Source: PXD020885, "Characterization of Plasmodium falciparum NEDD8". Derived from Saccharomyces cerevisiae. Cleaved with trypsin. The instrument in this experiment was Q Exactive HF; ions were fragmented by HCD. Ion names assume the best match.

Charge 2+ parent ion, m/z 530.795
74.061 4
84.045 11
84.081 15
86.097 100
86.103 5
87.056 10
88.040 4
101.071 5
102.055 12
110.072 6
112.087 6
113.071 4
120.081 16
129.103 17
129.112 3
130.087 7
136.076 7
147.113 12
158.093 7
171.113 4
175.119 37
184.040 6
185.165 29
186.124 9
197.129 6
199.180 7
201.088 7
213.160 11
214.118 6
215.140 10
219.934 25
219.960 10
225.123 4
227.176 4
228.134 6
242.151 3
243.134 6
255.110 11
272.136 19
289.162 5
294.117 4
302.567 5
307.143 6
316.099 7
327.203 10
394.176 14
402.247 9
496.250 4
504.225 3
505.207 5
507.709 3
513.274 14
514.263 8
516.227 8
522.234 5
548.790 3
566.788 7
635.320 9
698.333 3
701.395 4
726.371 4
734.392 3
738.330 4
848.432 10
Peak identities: 147.113 y1+, 307.143 y2+, 394.176 y3+, 522.234 y4+, 635.320 y5+, 734.392 y6+, 848.432 y7+, 213.160 b2+, 327.203 b3+, 129.103 y1-H2O+, 130.087 y1-NH3+, 504.225 y4-H2O+, 505.207 y4-NH3+, 185.165 a2+, 84.045 imm. Q-NH3, 84.081 imm. K-NH3, 86.097 imm. L/I, 87.056 imm. N, 101.071 imm. Q
Possible sequences:
1) VLNVLQSC(cam)K - confident
Monoisotopic mass: 1059.5747 Da; Share of listed intensity explained: 45%; Bonds covered: 7 of 8; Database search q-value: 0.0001